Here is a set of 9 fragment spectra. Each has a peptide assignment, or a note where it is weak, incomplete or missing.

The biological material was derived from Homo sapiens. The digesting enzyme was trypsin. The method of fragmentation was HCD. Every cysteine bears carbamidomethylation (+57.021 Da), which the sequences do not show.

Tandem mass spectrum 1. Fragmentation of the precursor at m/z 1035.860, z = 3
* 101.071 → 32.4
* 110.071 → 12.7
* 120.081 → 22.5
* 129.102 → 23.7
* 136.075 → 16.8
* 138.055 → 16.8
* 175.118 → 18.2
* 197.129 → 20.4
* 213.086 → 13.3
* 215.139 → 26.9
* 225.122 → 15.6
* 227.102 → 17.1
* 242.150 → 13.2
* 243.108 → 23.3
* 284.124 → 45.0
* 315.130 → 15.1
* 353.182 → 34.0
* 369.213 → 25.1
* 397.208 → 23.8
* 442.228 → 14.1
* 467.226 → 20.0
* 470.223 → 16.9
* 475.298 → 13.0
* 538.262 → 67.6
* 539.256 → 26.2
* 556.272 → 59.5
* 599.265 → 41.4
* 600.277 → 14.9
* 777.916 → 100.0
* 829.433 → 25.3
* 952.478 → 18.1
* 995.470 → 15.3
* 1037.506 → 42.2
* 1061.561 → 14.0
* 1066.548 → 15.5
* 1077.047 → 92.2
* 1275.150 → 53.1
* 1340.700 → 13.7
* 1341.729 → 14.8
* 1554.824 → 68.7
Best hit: ELQNAPDAIPESGVEPPALDTAWVEATRK as its M+1 isotope [about even, 60%]
Neutral mass: 3104.558 Da (M+1 peak)
Identified fragments: 777.916 (y(14)^2+) | 1077.047 (y(20)^2+) | 1554.824 (y(14)) | 538.262 (b(5)-H2O) | 556.272 (b(5)) | 1275.150 (y(24)^2+) | 284.124 (int APD) | 599.265 (int PESGVE) | 353.182 (b(3)-H2O) | 101.071 (Imm-Q) | 215.139 (a(2)) | 397.208 (int PDAI) | 129.102 (y(1)-H2O) | 243.108 (int QN) | 467.226 (b(4)-H2O) | 952.478 (b(9)) | 227.102 (int PE) | 470.223 (int PESGV) | 225.122 (b(2)-H2O) | 213.086 (int PD) | 242.150 (int LQ) | 475.298 (y(4))

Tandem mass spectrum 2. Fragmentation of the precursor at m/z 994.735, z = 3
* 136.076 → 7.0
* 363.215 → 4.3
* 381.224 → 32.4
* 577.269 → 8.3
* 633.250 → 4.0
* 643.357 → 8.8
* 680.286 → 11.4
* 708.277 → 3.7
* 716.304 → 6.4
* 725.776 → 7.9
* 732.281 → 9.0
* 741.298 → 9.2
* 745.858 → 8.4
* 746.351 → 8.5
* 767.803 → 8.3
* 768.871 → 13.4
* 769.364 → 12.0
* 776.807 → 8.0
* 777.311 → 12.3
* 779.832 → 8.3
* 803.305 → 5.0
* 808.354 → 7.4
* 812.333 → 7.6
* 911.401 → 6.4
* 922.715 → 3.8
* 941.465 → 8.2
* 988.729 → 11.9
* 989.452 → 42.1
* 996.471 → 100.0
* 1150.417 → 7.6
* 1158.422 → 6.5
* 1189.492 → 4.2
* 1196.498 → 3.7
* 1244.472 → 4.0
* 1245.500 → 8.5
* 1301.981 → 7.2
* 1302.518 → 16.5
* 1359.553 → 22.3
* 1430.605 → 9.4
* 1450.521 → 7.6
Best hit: TDN[+0.9840]AGDQHGGGGGGGGGAGAAGGGGGGENYDDPHK [less likely, 35%]; TDNAGDQ[+0.9840]HGGGGGGGGGAGAAGGGGGGENYDDPHK [less likely, 25%]
Neutral mass: 2981.183 Da
Identified fragments for the leading candidate: 381.224 (y(3)) | 1359.553 (y(14)) | 1302.518 (y(13)) | 777.311 (b(20)^2+ iso1) | 988.729 (parent-H2O^3+) | 680.286 (y(14)^2+) | 1430.605 (y(15)) | 741.298 (b(19)^2+) | 732.281 (b(19)-H2O^2+) | 1245.500 (y(12)) | 779.832 (y(17)^2+) | 767.803 (b(20)-H2O^2+) | 776.807 (b(20)^2+) | 812.333 (b(21)^2+) | 136.076 (Imm-Y) | 803.305 (b(21)-H2O^2+) | 363.215 (y(3)-H2O) | 922.715 (y(33)^3+)

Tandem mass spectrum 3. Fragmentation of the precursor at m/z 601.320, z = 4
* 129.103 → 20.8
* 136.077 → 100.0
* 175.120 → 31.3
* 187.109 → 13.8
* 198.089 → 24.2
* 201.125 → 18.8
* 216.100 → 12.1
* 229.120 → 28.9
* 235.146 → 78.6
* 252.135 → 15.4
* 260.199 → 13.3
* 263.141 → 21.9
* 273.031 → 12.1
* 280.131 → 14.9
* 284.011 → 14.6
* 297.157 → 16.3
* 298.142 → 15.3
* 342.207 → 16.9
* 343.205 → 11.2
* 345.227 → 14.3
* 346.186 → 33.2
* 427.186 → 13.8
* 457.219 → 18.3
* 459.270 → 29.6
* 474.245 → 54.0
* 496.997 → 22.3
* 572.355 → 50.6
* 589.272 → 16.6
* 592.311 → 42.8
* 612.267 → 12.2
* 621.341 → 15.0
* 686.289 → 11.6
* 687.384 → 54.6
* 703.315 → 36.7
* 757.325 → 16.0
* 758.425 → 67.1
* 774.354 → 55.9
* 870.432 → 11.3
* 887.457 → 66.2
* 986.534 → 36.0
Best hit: LKYEN[+0.9840]ELALRQGVEADINGLR [about even, 45%]; LKYENELALRQ[+0.9840]GVEADINGLR [less likely, 25%]; LKYENELALRQGVEADINGLR as its M+1 isotope [less likely, 20%]
Organism: Homo sapiens
Neutral mass: 2401.251 Da
Identified fragments for the leading candidate: 136.077 (Imm-Y) | 758.425 (y(7)) | 887.457 (y(8)) | 687.384 (y(6)) | 572.355 (y(5)) | 986.534 (y(9)) | 175.120 (y(1)) | 459.270 (y(4)) | 345.227 (y(3)) | 870.432 (y(8)-NH3)

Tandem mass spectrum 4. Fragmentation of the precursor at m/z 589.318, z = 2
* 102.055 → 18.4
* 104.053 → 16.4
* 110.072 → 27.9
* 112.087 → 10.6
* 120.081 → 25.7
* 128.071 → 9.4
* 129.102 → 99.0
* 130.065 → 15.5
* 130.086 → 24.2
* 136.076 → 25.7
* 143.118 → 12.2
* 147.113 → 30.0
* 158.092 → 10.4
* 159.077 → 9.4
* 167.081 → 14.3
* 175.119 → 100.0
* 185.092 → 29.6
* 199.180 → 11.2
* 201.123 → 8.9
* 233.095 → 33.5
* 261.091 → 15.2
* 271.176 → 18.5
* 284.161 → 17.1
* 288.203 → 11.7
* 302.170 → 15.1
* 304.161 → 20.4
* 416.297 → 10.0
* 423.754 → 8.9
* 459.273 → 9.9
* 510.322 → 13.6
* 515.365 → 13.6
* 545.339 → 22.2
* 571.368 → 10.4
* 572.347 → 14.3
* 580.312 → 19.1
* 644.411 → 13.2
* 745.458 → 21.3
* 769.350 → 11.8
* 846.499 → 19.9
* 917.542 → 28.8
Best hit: EMATTEVLKR [almost certain, 99%]
Organism: Homo sapiens
Neutral mass: 1176.621 Da
Identified fragments: 175.119 (y(1)) | 233.095 (a(2)) | 917.542 (y(8)) | 745.458 (y(6)) | 846.499 (y(7)) | 580.312 (parent-H2O^2+) | 102.055 (a(1)) | 104.053 (Imm-M) | 261.091 (b(2)) | 515.365 (y(4)) | 644.411 (y(5)) | 112.087 (Imm-R-NH3) | 158.092 (y(1)-NH3) | 416.297 (y(3)) | 459.273 (y(8)^2+) | 423.754 (y(7)^2+)

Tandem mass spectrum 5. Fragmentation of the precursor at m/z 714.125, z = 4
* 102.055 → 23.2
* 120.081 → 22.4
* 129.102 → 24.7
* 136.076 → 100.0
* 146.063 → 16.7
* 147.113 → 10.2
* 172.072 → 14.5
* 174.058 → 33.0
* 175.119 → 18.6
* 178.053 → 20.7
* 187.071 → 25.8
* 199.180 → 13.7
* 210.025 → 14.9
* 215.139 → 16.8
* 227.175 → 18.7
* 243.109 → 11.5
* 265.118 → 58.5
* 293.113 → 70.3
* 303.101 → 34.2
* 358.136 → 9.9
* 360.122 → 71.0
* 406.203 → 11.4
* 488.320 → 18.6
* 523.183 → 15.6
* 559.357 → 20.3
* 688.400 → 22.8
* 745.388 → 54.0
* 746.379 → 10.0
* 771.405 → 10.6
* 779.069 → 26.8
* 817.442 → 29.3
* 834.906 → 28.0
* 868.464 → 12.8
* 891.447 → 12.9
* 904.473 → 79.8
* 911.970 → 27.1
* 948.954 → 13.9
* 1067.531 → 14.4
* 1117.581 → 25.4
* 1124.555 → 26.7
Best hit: YEILTPNSIPKGFMDGKQACVLMIK [highly likely, 90%]
Organism: Homo sapiens
Neutral mass: 2852.471 Da
Identified fragments: 136.076 (Imm-Y) | 293.113 (b(2)) | 265.118 (a(2)) | 745.388 (y(20)^3+) | 911.970 (y(16)^2+) | 779.069 (y(21)^3+) | 1117.581 (y(20)^2+) | 129.102 (y(1)-H2O) | 102.055 (Imm-E) | 120.081 (Imm-F) | 147.113 (y(1))

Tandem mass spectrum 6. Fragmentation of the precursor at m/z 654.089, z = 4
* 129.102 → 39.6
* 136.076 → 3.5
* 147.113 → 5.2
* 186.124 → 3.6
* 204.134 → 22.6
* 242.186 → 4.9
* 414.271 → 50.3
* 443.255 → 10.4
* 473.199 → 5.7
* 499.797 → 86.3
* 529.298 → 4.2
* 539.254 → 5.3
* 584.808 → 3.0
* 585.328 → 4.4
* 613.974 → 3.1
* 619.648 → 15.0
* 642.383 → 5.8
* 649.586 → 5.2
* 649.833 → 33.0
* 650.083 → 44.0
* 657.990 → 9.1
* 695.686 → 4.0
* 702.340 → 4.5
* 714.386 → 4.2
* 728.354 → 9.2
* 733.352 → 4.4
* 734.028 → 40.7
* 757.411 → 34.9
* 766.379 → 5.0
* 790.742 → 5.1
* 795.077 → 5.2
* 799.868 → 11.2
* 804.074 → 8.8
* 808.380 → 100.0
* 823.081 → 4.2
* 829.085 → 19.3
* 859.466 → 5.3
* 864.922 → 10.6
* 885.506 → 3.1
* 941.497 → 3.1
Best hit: KDNDFIYHDRVPDLKDLDPIGK [almost certain, 99%]
Organism: Homo sapiens
Neutral mass: 2612.327 Da
Identified fragments: 808.380 (b(13)^2+) | 499.797 (y(9)^2+) | 414.271 (y(4)) | 650.083 (parent-NH3^4+ iso1) | 734.028 (b(18)^3+) | 129.102 (y(1)-H2O) | 757.411 (y(7)) | 649.833 (parent-NH3^4+) | 204.134 (y(2)) | 829.085 (y(21)^3+) | 619.648 (b(15)^3+) | 799.868 (b(13)-NH3^2+) | 864.922 (b(14)^2+) | 443.255 (y(8)^2+) | 657.990 (b(16)^3+) | 804.074 (b(20)^3+) | 642.383 (y(6)) | 473.199 (b(4)) | 539.254 (b(13)^3+) | 859.466 (y(15)^2+) | 649.586 (parent-H2O^4+) | 147.113 (y(1)) | 790.742 (y(20)^3+) | 766.379 (b(19)^3+) | 242.186 (int LK) | 702.340 (b(11)^2+) | 733.352 (b(6)) | 823.081 (b(21)^3+) | 714.386 (y(18)^3+) | 529.298 (y(5)) | 695.686 (b(17)^3+) | 186.124 (y(2)-H2O) | 136.076 (Imm-Y) | 885.506 (y(8))

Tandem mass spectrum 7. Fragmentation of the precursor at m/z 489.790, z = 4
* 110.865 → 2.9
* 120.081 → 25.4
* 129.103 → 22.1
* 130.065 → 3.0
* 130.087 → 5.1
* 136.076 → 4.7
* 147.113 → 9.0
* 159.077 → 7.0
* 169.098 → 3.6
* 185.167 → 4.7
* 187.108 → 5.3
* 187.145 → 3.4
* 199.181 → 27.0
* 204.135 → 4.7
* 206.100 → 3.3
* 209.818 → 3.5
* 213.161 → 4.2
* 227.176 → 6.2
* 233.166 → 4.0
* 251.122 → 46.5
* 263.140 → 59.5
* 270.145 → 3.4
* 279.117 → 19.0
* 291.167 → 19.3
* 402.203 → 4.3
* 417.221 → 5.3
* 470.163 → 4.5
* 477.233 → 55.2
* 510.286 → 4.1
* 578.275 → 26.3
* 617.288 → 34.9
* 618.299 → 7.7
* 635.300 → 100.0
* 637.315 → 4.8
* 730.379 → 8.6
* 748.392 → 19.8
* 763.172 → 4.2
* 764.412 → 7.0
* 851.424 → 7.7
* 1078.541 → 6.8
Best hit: DARRELKLLLLGTGESGK [highly likely, 90%]
Neutral mass: 1955.131 Da
Identified fragments: 635.300 (y(7)) | 477.233 (y(5)) | 617.288 (y(7)-H2O) | 199.181 (int LL-CO) | 578.275 (y(6)) | 129.103 (y(1)-H2O) | 748.392 (y(8)) | 291.167 (y(3)) | 147.113 (y(1)) | 730.379 (y(8)-H2O) | 159.077 (a(2)) | 227.176 (int LL) | 187.108 (y(2)-NH3) | 130.087 (y(1)-NH3) | 204.135 (y(2)) | 402.203 (y(4)-H2O)

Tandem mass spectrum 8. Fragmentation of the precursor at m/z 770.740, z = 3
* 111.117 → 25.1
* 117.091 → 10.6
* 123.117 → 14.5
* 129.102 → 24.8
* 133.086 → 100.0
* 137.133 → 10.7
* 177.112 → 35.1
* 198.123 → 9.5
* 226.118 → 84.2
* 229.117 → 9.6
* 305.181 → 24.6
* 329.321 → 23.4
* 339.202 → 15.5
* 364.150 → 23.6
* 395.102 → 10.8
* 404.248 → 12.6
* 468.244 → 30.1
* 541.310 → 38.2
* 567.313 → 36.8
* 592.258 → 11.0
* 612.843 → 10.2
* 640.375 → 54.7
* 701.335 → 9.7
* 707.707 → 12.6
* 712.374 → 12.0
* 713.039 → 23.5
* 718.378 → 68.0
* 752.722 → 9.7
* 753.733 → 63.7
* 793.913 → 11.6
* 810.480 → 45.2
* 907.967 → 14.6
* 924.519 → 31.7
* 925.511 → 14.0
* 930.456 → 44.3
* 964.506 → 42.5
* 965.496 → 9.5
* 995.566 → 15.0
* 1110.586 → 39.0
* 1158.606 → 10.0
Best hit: GVPQIEVTFDIDANGIVHVSAK as its M+1 isotope [more likely than not, 75%]; GVPQ[+0.9840]IEVTFDIDANGIVHVSAK [less likely, 10%]
Organism: Homo sapiens
Neutral mass: 2309.198 Da (M+1 peak)
Identified fragments for the leading candidate: 718.378 (y(20)^3+) | 640.375 (y(6)) | 810.480 (y(8)) | 964.506 (y(18)^2+) | 1110.586 (y(11)) | 541.310 (y(5)) | 567.313 (int PQIEV) | 924.519 (y(9)) | 468.244 (int PQIE) | 129.102 (a(2)) | 305.181 (y(3)) | 364.150 (int TFD) | 339.202 (int PQI) | 995.566 (y(10)) | 907.967 (y(17)^2+) | 404.248 (y(4)) | 793.913 (y(15)^2+)

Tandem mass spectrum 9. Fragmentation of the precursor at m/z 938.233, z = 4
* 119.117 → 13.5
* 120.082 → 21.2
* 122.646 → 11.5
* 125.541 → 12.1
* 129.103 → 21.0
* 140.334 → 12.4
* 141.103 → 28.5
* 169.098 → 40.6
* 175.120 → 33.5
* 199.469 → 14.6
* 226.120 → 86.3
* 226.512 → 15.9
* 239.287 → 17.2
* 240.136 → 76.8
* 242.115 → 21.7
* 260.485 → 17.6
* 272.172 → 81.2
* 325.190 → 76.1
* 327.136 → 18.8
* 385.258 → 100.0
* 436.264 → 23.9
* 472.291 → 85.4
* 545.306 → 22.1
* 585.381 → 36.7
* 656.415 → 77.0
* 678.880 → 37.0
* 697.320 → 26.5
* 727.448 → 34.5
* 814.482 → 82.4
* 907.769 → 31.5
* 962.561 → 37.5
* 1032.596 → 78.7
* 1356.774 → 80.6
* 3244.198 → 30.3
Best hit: DGQEGPIGPPGPQGEQGVEGAPAAPVPQVAFSAALSLPR as its M+1 isotope [highly likely, 90%]
Organism: Homo sapiens
Neutral mass: 3748.903 Da (M+1 peak)
Identified fragments: 385.258 (y(3)) | 226.120 (int PQ) | 472.291 (y(4)) | 814.482 (y(8)) | 272.172 (y(2)) | 1356.774 (y(13)) | 1032.596 (y(10)) | 656.415 (y(6)) | 240.136 (int APA) | 325.190 (int VPQ) | 169.098 (int AP) | 678.880 (y(13)^2+) | 585.381 (y(5)) | 727.448 (y(7)) | 175.120 (y(1)) | 141.103 (int AP-CO) | 697.320 (b(7)) | 120.082 (Imm-F)